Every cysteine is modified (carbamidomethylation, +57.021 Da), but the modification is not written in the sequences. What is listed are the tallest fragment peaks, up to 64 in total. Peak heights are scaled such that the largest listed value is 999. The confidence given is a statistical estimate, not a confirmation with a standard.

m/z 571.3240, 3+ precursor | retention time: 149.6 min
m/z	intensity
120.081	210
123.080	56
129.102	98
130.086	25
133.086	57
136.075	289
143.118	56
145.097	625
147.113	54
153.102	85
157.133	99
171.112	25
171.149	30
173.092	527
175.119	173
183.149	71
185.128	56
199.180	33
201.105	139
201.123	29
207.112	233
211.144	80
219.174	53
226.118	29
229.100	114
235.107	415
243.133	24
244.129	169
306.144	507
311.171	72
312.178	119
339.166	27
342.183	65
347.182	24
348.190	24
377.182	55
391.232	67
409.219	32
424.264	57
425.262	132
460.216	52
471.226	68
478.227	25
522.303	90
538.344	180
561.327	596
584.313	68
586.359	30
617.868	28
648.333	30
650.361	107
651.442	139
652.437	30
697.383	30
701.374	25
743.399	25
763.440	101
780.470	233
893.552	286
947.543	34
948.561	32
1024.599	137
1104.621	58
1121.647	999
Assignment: TAAYAIPMLQ(+0.98)LLLHR
How sure: 0.99
PTMs: deamidation on Q10; Molecular formula: C79H130N20O20S; Calculated mass: 1710.9491 Da; Bond coverage: 11 of 14; Protein match: Probable ATP-dependent RNA helicase DDX56 (DDX56, Q9NY93); Position in protein: 58-72
Ions assigned: 136.08 is imm(Y) | 145.10 is a2 | 157.13 is int(AI-CO) | 173.09 is b2 | 175.12 is y1 | 183.15 is int(IP-CO) | 185.13 is int(AI) | 201.11 is int(PM-CO) | 207.11 is int(AY-CO) | 211.14 is int(IP) | 226.12 is b3-H2O | 229.10 is int(PM) | 235.11 is int(AY) | 243.13 is int(LQ(+0.98)) | 244.13 is b3 | 306.14 is int(AAY) | 312.18 is y2 | 342.18 is int(IPM) | 348.19 is int(YAI) | 377.18 is int(AAYA) | 425.26 is y3 | 460.22 is b5-H2O | 471.23 is int(PMLQ(+0.98)) | 478.23 is b5 | 538.34 is y4 | 561.33 is y9^2 | 584.31 is int(PMLQ(+0.98)L) | 617.87 is y10^2 | 763.44 is y6-NH3 | 780.47 is y6 | 893.55 is y7 | 1024.60 is y8 | 1104.62 is y9-NH3 | 1121.65 is y9

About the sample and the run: The sample analysed here came from Homo sapiens. The sample: run type: fraction series; strain: HEK293; material: cells; dose: 1 mg peptide; fraction: 06. The enzyme used for digestion was trypsin. Method used for fragmentation: HCD.